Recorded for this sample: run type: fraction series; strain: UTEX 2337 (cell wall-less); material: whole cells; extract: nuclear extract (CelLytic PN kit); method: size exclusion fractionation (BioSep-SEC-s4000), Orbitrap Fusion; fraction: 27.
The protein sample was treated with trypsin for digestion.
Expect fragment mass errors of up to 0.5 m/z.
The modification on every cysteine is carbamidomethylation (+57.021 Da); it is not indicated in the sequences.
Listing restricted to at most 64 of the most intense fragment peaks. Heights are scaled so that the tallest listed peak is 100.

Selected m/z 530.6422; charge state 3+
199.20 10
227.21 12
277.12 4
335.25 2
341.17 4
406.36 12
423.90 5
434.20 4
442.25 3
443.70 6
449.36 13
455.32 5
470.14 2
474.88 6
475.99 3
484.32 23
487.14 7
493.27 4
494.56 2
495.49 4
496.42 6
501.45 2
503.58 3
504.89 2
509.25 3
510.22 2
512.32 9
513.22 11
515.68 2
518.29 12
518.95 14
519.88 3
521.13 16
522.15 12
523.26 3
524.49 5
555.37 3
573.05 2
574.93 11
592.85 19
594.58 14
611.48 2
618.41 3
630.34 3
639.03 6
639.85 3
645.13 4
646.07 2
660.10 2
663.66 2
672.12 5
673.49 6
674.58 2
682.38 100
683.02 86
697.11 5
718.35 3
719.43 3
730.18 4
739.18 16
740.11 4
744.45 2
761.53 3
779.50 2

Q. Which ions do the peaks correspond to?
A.
ion	m/z
a(2)	199.20
b(2)	227.21
y(7)²⁺	406.36
b(4)	442.25
y(8)²⁺	474.88
y(4)-NH3	484.32
y(9)²⁺	518.29
b(5)	555.37
y(10)²⁺	574.93
y(12)²⁺	682.38
y(13)²⁺	739.18
b(7)	779.50

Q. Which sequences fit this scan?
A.
#1 ILSQLSHPNVVNLR (prob. 99%)